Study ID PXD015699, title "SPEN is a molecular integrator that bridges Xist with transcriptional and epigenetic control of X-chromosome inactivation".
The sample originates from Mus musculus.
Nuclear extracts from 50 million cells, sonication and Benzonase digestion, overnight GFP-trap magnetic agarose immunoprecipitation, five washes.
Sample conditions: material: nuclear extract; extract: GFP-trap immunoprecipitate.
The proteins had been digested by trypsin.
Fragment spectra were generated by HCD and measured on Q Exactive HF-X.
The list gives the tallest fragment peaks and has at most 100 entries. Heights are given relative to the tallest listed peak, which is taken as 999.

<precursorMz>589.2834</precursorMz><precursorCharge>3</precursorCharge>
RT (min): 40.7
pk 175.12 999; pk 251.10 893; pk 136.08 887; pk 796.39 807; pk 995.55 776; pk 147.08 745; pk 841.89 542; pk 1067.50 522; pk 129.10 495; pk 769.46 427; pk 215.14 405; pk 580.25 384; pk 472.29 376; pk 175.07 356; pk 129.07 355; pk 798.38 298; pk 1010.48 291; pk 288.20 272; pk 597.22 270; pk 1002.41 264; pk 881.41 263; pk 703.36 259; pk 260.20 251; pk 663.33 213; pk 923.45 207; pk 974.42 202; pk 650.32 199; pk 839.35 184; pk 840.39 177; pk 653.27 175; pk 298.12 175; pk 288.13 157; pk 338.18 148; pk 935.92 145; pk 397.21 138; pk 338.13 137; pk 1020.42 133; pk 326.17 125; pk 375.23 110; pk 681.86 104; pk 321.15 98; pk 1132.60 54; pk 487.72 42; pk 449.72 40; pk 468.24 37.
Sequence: SSGGDTEHPEPSLPLSR
Posterior probability: 0.90
Formula: C73H116N22O29
Calculated mass: 1764.8279 Da
Explained intensity: 32%
From protein: Msx2-interacting protein (Spen, Q62504)
Residues: 1900-1916
Protein's organism: Mus musculus
Measured neutral mass: 1764.828 Da
Peaks accounted for: 175.12 y1, 796.39 y15²⁺, 995.55 y9, 147.08 a2, 769.46 y7, 472.29 y4, 175.07 b2, 681.86 y12²⁺